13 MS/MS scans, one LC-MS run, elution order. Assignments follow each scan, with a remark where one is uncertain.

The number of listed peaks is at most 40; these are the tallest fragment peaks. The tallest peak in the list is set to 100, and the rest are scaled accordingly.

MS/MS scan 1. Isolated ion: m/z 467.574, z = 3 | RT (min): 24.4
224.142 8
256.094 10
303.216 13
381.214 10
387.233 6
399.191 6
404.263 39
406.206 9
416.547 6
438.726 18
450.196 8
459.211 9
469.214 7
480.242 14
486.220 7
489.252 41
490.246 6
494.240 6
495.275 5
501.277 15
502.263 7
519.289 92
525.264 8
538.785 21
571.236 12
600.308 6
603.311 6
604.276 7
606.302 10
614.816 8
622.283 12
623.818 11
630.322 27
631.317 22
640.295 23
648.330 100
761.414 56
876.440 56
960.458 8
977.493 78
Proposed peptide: GPST[Dehydrated]VTDLEDTKR
Probability correct: 50%
Close rivals: GPS[Dehydrated]TVTDLEDTKR [35%]
Measured neutral mass: 1399.700 Da
Assigned peaks for the first candidate:
648.330	y5
519.289	y4
977.493	y8
761.414	y6
876.440	y7
489.252	y8^2
404.263	y3
630.322	y5-H2O
640.295	b7
631.317	y5-NH3
538.785	y9^2
438.726	y7^2
501.277	y4-H2O
480.242	y8-H2O^2
303.216	y2
622.283	b7-H2O
623.818	y11^2
381.214	y6^2
406.206	b5-H2O
459.211	internal-TDLE
960.458	y8-NH3
614.816	y11-H2O^2
525.264	b6
502.263	y4-NH3
387.233	y3-NH3
399.191	internal-T[Dehydrated]VTD

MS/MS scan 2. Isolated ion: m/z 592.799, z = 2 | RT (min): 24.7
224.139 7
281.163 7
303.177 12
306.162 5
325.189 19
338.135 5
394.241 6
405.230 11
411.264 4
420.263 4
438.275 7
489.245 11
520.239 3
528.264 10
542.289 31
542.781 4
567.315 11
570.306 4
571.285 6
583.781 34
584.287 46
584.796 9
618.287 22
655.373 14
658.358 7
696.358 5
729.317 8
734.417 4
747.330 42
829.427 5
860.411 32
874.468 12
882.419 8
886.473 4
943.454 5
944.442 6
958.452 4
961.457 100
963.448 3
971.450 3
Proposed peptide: unassigned
Measured neutral mass: 1183.583 Da

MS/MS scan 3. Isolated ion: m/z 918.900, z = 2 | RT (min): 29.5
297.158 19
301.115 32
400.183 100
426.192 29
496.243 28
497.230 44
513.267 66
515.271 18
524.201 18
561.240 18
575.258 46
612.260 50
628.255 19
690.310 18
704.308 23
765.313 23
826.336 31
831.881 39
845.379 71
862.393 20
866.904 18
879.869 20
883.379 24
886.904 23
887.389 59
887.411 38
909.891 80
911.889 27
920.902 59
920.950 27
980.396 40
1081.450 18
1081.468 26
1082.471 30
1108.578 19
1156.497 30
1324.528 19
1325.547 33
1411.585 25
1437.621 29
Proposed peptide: DGQVINETSQHHDDLE
Probability correct: 90%
Mods: none
Measured neutral mass: 1835.785 Da
Residues the ladder does not order: D1-Q3, N6-E7, S9-Q10, H12-L15
Assigned peaks:
400.183	b4
909.891	prec-H2O^2
845.379	b15^2
513.267	b5
980.396	y8
301.115	b3
1437.621	y12
496.243	b5-NH3
765.313	y6
628.255	y5
1324.528	y11
1081.450	y9

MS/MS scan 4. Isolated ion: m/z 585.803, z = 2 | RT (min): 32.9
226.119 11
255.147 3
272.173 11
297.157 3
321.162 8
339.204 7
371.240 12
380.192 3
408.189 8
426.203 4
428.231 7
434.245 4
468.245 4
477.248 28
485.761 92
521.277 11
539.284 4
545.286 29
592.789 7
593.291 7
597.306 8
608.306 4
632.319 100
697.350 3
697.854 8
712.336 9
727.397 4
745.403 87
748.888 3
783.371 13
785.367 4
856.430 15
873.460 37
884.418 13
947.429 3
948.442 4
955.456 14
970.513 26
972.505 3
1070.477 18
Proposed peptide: EAPQISC[Propionamide]VPR
Probability correct: 99%
Mods: propionamide on C7
Measured neutral mass: 1169.591 Da
Residues the ladder does not order: P9-R10
Assigned peaks:
632.319	y5
485.761	y8^2
745.403	y6
873.460	y7
545.286	y4
477.248	y8-NH3^2
970.513	y8
856.430	y7-NH3
371.240	y3
226.119	internal-PQ
272.173	y2
521.277	y9^2
408.189	b4-H2O
428.231	y7-H2O^2
339.204	internal-PQI
539.284	b5
426.203	b4
727.397	y6-H2O
608.306	b6-H2O
255.147	y2-NH3
297.157	internal-APQ

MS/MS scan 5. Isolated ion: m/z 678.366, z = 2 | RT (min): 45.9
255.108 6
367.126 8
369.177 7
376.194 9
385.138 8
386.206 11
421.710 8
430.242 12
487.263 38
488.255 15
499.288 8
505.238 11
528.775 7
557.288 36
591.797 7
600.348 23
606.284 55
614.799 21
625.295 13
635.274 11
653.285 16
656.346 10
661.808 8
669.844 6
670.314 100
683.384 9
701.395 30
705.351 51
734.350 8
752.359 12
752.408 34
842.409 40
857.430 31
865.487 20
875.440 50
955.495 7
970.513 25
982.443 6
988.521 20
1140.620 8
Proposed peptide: NTGIIC[Propionamide]T[Dehydrated]IGPASR
Probability correct: 40%
Measured neutral mass: 1354.717 Da
Assigned peaks:
487.263	y5
857.430	y8
970.513	y9
600.348	y6
430.242	y4
386.206	b4
683.384	y7
1140.620	y11
499.288	b5
369.177	b4-NH3
669.844	prec-NH3^2
255.108	b3-H2O

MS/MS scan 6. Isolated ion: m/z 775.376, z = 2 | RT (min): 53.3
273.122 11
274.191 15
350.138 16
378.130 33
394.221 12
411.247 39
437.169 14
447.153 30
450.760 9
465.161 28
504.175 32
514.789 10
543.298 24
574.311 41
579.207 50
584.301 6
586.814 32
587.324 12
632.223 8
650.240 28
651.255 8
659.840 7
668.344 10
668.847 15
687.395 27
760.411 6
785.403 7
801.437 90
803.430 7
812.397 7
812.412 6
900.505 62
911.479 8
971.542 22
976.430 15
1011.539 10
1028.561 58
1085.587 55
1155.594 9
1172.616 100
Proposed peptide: [Formyl]-DAYSGGAVNLYHVR
Probability correct: 90%
Mods: formylation on the N-terminus
Measured neutral mass: 1548.737 Da
Residues the ladder does not order: D1-A2, V13-R14
Assigned peaks:
1172.616	y11
801.437	y6
900.505	y7
1028.561	y9
1085.587	y10
579.207	b6
574.311	y4
411.247	y3
378.130	b3
504.175	b5-H2O
586.814	y11^2
447.153	b4-H2O
465.161	b4
650.240	b7
687.395	y5
543.298	y10^2
971.542	y8
350.138	a3
274.191	y2
668.847	y12^2 13C
976.430	b10
437.169	a4
394.221	y3-NH3
273.122	internal-SGGA
668.344	y12^2
514.789	y9^2
1011.539	y9-NH3
1155.594	y11-NH3
450.760	y7^2
659.840	y12-NH3^2

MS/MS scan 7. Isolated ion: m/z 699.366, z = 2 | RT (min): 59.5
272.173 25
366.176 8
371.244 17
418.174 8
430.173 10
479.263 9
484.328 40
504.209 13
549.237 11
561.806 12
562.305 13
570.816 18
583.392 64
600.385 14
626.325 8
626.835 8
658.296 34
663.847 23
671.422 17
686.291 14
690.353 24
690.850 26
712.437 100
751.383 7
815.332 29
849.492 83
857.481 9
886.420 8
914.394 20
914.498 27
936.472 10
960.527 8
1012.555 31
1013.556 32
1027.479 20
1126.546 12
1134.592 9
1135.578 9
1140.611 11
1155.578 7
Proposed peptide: AGEQYHEVLVPR
Probability correct: 99%
Mods: none
Measured neutral mass: 1396.717 Da
Residues the ladder does not order: G2-E3, P11-R12
Assigned peaks:
712.437	y6
849.492	y7
583.392	y5
484.328	y4
658.296	a6
1013.556	y8 13C
1012.555	y8
815.332	b7
690.850	prec-NH3^2
272.173	y2
690.353	prec-H2O^2
663.847	y11^2
914.394	b8
1027.479	b9
570.816	y9^2
371.244	y3
686.291	b6
562.305	y9-NH3^2
1126.546	b10
561.806	y9-H2O^2
549.237	b5
1140.611	y9
430.173	internal-YHE
479.263	internal-HEVL
366.176	internal-HEV
626.325	y10-H2O^2

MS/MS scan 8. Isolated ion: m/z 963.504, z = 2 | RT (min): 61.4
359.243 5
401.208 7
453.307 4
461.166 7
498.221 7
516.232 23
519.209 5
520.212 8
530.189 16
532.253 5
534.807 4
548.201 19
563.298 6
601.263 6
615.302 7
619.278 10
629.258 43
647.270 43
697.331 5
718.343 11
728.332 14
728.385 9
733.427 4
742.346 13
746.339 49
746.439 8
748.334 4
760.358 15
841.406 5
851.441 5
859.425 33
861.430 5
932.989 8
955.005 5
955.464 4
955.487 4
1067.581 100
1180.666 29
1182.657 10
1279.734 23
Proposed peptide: VMDDSVVIPSHQVSTLAK
Probability correct: 90%
Mods: none
Measured neutral mass: 1924.993 Da
Residues the ladder does not order: V1-D4, P9-H11, Q12-K18
Assigned peaks:
1067.581	y10
746.339	b7
629.258	b6-H2O
647.270	b6
859.425	b8
1180.666	y11
1279.734	y12
548.201	b5
530.189	b5-H2O
728.332	b7-H2O
718.343	a7
619.278	a6
746.439	y7
461.166	b4
841.406	b8-H2O
733.427	y14^2

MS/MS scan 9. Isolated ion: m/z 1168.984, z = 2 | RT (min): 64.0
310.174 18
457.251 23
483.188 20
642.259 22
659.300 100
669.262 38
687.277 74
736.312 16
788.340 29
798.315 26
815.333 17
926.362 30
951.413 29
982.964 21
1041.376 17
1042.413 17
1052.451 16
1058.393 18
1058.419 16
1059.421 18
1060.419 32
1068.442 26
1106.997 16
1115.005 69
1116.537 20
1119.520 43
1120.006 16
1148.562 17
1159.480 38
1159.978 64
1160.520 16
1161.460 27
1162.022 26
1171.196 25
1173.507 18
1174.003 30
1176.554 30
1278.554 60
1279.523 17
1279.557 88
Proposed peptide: EAGENWQENPETYEDSFYK at M+1
Probability correct: 80%
Close rivals: EAGENWQEN[Deamidated]PETYEDSFYK [10%]
Measured neutral mass: 2335.953 Da (M+1 peak)
Assigned peaks for the first candidate:
659.300	y5
1279.557	y10 13C
687.277	b6
1159.978	prec-NH3^2
1278.554	y10
1159.480	prec-H2O^2
669.262	b6-H2O
926.362	b8-H2O
951.413	y7
788.340	y6
798.315	b7-NH3
1068.442	y17^2
457.251	y3
483.188	b5-H2O
1059.421	y17-H2O^2
310.174	y2
1041.376	b9-NH3
815.333	b7
1052.451	y8
1058.419	b9

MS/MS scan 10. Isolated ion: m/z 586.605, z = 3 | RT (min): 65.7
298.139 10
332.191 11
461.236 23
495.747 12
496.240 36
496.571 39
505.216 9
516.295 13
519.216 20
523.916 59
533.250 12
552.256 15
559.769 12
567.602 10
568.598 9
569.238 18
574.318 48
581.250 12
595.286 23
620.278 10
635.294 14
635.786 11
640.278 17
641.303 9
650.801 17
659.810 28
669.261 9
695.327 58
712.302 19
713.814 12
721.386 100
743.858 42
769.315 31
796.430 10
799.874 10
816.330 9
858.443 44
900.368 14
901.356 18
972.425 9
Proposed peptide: GMT[Dehydrated]PAEAEMHFLENAK
Probability correct: 85%
Mods: dehydration on T3
Measured neutral mass: 1756.793 Da
Residues the ladder does not order: N14-K16
Assigned peaks:
721.386	y6
523.916	y14^3
695.327	y12^2
574.318	y5
858.443	y7
743.858	y13^2
496.571	y13^3 13C
496.240	y13^3
769.315	b8
659.810	y11^2
461.236	y4
595.286	y10^2
519.216	b10^2
569.238	b6
650.801	y11-H2O^2
640.278	b7
900.368	b9
713.814	b13^2
559.769	y9^2
332.191	y3
567.602	y15^3
298.139	internal-PAE

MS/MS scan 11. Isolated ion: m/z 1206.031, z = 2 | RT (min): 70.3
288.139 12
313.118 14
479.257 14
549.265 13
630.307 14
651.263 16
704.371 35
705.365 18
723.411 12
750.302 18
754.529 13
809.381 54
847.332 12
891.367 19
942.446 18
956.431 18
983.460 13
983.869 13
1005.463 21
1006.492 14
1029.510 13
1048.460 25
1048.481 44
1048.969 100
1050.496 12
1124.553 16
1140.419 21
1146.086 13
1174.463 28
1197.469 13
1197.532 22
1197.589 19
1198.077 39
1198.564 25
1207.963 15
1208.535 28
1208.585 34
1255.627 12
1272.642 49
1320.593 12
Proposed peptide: EWPYC[Propionamide]SQC[Propionamide]PAVWN[Deamidated]GSGAVSAR
Probability correct: 60%
Measured neutral mass: 2410.047 Da
Assigned peaks:
1272.642	y13
704.371	y8
1048.460	y19^2
1197.532	prec-NH3^2
1005.463	y10
750.302	b5
288.139	a2
1255.627	y13-NH3

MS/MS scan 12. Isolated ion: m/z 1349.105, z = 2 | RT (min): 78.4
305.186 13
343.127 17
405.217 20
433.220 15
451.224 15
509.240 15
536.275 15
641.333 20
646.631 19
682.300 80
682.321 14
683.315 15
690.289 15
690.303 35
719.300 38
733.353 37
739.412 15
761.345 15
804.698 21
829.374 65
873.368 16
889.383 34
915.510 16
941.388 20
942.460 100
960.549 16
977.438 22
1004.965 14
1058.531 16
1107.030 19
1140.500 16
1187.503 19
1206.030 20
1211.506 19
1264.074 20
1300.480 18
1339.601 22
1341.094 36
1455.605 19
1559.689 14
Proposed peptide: AVDFQEAQSYADDNSLLFM[Oxidation]ETSAK at M+1
Probability correct: 45%
Close rivals: AVDFQEAQSYADDN[Deamidated]SLLFM[Oxidation]ETSAK [25%]; AVDFQEAQ[Deamidated]SYADDNSLLFM[Oxidation]ETSAK [15%]
Measured neutral mass: 2696.195 Da (M+1 peak)
Assigned peaks for the first candidate:
942.460	y8
682.300	y6
829.374	y7
733.353	a7
690.303	b6
1339.601	prec-H2O^2
1206.030	y21^2
761.345	b7
305.186	y3

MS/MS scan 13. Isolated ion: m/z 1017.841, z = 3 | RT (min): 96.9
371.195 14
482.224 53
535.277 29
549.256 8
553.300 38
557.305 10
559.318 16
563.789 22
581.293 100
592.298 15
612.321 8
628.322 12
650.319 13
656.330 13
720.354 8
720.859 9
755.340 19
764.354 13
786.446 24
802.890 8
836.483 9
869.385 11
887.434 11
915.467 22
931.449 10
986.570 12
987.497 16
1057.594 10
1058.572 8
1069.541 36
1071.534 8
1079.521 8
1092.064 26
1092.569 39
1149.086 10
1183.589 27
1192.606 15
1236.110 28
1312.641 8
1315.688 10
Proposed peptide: [Glu->pyro-Glu]-ELEQVC[Propionamide]NPIISGLYQGAGGPGPGGFGAQGPK
Probability correct: 40%
Measured neutral mass: 3050.501 Da
Assigned peaks:
581.293	b5
482.224	b4
1092.569	y24^2 13C
553.300	a5
1069.541	y12
535.277	y12^2
1236.110	y26^2
1183.589	y14
1092.064	y24^2
563.789	y13^2
915.467	y10
755.340	b6
592.298	y14^2
1192.606	b10
371.195	internal-LEQ
656.330	y16^2
869.385	b7
1149.086	y25^2
557.305	y6
720.859	y17^2 13C
1079.521	b9
720.354	y17^2

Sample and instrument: Species: Homo sapiens. Recorded for this sample: material: cerebral cortex; clinical group: chronic traumatic encephalopathy; extract: sarkosyl-insoluble fraction. Protease used: trypsin. Note that the instrument was timsTOF Pro.